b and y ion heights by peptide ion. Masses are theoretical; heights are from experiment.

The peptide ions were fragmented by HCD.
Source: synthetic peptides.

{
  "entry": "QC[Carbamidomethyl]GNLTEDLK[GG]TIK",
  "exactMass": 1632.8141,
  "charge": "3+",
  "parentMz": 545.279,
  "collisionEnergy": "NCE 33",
  "mz_values": [960.536, 831.493, 603.382, 147.113, 460.161, 716.466, 361.245, 573.245, 1061.584, 260.197, 346.118, 289.096, 358.737, 531.295],
  "intensity_values": [100, 93, 69, 65, 54, 43, 41, 33, 29, 17, 11, 9, 7, 7],
  "ann": ["y7", "y6", "y4", "y1", "b4", "y5", "y3", "b5", "y8", "y2", "b3", "b2", "y5^2", "y8^2"]
}

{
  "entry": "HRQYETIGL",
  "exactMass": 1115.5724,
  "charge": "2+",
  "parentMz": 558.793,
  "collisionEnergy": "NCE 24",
  "mz_values": [408.193, 493.246, 464.735, 815.379, 189.123, 928.464, 714.332, 302.207, 985.485, 132.102, 357.670, 585.289, 294.167, 403.255, 979.521, 422.226, 532.298, 823.420],
  "intensity_values": [100, 99, 95, 44, 30, 28, 18, 13, 11, 8, 8, 7, 5, 5, 4, 2, 2, 1],
  "ann": ["b6^2", "b8^2", "b7^2", "b6", "y2", "b7", "b5", "y3", "b8", "y1", "b5^2", "b4", "b2", "y4", "y8", "b3", "y5", "y7"]
}

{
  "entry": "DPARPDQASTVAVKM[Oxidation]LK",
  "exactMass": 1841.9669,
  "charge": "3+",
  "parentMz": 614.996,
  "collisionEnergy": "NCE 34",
  "mz_values": [705.433, 390.685, 426.204, 147.113, 535.327, 780.363, 634.396, 407.232, 851.401, 353.220, 652.305, 440.225, 804.501, 537.278, 1039.480, 402.754, 938.433, 213.087, 905.549, 469.720, 260.197, 453.278, 992.581, 317.701, 520.244, 284.124, 496.794, 269.143, 605.297, 1138.549, 326.656, 1209.586, 268.167],
  "intensity_values": [100, 71, 63, 47, 47, 47, 43, 42, 37, 34, 34, 31, 31, 30, 27, 22, 21, 20, 19, 18, 14, 12, 12, 10, 8, 7, 6, 5, 5, 5, 4, 4, 2],
  "ann": ["y6", "b7^2", "b8^2", "y1", "y4", "b7", "y5", "y3", "b8", "y6^2", "b6", "b4", "y7", "b5", "b10", "y7^2", "b9", "b2", "y8", "b9^2", "y2", "y8^2", "y9", "y5^2", "b10^2", "b3", "y9^2", "b5^2", "b12^2", "b11", "b6^2", "b12", "y4^2"]
}

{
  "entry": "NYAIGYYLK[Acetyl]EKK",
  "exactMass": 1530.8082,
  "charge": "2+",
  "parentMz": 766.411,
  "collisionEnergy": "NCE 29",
  "mz_values": [1070.588, 349.151, 278.114, 1183.672, 1254.709, 627.858, 850.503, 709.390, 592.340, 535.798, 574.356, 1013.567, 404.250, 687.440, 275.208, 147.113],
  "intensity_values": [100, 75, 62, 46, 42, 33, 19, 15, 13, 8, 7, 7, 6, 6, 5, 4],
  "ann": ["y8", "b3", "b2", "y9", "y10", "y10^2", "y6", "y11^2", "y9^2", "y8^2", "y4", "y7", "y3", "y5", "y2", "y1"]
}

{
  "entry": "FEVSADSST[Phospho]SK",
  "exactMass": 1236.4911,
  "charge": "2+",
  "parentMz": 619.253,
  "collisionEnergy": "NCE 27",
  "mz_values": [277.118, 961.387, 862.319, 775.287, 704.250, 376.187, 589.223, 481.197, 1090.430, 147.113, 234.145, 463.219, 502.191, 534.256],
  "intensity_values": [100, 77, 66, 19, 15, 14, 9, 6, 6, 3, 3, 3, 2, 1],
  "ann": ["b2", "y9", "y8", "y7", "y6", "b3", "y5", "y9^2", "y10", "y1", "y2", "b4", "y4", "b5"]
}

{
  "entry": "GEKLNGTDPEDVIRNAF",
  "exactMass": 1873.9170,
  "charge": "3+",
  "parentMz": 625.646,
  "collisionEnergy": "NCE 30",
  "mz_values": [834.447, 620.352, 166.086, 530.775, 815.389, 507.267, 719.420, 963.489, 428.250, 1060.542, 542.293, 855.426, 187.071, 1156.512, 819.908, 237.123, 315.166, 408.198, 599.315, 762.886, 521.246, 578.759, 588.288, 912.442, 351.166, 456.725, 628.294, 844.934, 1255.580, 360.214, 1041.485, 1175.569],
  "intensity_values": [100, 96, 90, 78, 76, 48, 43, 27, 26, 24, 16, 16, 13, 11, 10, 8, 7, 7, 7, 5, 4, 4, 4, 4, 3, 3, 3, 3, 3, 2, 2, 2],
  "ann": ["y7", "y5", "y1", "y9^2", "b8", "y4", "y6", "y8", "b4", "y9", "b5", "b16^2", "b2", "b11", "b15^2", "y2", "b3", "b8^2", "b6", "b14^2", "b10^2", "b11^2", "y10^2", "b9", "y3", "b9^2", "b12^2", "y15^2", "b12", "y6^2", "b10", "y10"]
}

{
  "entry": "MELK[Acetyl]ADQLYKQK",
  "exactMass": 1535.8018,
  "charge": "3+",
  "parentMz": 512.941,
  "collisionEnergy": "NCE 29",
  "mz_values": [638.867, 703.388, 582.325, 261.090, 993.536, 497.272, 566.330, 922.499, 403.266, 679.414, 147.113, 275.171, 807.472, 544.280, 374.174, 404.240, 461.753, 615.317, 858.403, 730.344, 1163.642],
  "intensity_values": [100, 53, 48, 37, 24, 21, 20, 11, 9, 9, 7, 7, 7, 6, 4, 4, 3, 3, 3, 2, 1],
  "ann": ["y10^2", "y11^2", "y9^2", "b2", "y8", "y8^2", "y4", "y7", "y3", "y5", "y1", "y2", "y6", "b4", "b3", "y6^2", "y7^2", "b5", "b7", "b6", "y9"]
}